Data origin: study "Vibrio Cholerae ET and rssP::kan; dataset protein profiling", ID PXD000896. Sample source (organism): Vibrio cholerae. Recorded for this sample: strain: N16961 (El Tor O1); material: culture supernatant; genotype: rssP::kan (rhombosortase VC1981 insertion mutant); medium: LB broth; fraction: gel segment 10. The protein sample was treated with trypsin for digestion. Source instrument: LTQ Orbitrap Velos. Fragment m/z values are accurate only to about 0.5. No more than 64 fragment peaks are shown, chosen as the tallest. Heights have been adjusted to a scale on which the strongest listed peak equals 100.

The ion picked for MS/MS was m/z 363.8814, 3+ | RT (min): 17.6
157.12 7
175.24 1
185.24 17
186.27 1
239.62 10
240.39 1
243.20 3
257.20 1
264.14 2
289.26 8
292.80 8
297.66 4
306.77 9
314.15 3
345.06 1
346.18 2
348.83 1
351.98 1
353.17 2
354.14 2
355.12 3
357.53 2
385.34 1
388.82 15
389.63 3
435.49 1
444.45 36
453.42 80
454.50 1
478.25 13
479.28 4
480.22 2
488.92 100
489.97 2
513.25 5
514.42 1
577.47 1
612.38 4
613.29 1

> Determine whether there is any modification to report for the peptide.
No reportable modification.

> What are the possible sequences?
IAEAKVPSFK [0.99]

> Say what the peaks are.
a2 at 157.12, b2 at 185.24, y4²⁺ at 239.62, y5²⁺ at 289.26, b6-H2O²⁺ at 297.66, b6²⁺ at 306.77, b3 at 314.15, b7²⁺ at 355.12, y7²⁺ at 388.82, y8-H2O²⁺ at 444.45, y8²⁺ at 453.42, y4 at 478.25, y4 M+1 at 479.28, y9²⁺ at 488.92, b5 at 513.25, b5 M+1 at 514.42, b6 at 612.38, b6 M+1 at 613.29

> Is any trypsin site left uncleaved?
The peptide has 1, after K5.

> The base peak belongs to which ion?
The ion y9²⁺ gives the peak at m/z 488.92; it corresponds to the last 9 residues (AEAKVPSFK), charge 2+.

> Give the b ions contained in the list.
b2, b3, b5, b6 and b7.